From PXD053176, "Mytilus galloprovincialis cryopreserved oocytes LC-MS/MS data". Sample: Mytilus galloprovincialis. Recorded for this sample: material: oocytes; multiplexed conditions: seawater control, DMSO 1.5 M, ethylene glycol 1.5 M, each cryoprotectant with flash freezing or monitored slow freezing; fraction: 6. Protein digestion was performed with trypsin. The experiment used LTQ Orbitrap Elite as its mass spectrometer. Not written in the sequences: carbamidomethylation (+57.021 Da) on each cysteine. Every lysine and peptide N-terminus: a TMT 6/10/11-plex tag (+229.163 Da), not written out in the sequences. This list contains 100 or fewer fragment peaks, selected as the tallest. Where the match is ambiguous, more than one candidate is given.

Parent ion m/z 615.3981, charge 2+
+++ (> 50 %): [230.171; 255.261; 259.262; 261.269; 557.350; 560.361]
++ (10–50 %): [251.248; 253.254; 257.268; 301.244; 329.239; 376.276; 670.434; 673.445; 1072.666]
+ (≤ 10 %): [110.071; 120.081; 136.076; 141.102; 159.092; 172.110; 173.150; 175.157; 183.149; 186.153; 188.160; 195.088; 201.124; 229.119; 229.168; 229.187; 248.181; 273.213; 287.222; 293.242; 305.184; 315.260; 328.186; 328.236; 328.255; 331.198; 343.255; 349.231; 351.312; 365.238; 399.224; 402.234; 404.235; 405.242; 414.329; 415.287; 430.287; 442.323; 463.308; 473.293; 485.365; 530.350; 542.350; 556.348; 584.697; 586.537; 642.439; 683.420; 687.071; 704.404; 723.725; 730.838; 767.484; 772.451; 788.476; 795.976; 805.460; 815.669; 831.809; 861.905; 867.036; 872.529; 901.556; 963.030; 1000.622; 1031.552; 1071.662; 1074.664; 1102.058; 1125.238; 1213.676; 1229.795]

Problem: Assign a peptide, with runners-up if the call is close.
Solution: VIDIPSK (high)

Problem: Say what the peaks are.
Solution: 230.171: cleaved tag | 301.244: a1 | 329.239: b1 | 376.276: y1 | 414.329: a2 | 442.323: b2 | 463.308: y2 | 542.350: y3-H2O | 557.350: b3 | 560.361: y3 | 642.439: a4 | 670.434: b4 | 673.445: y4 | 767.484: b5 | 788.476: y5 | 901.556: y6 | 1229.795: p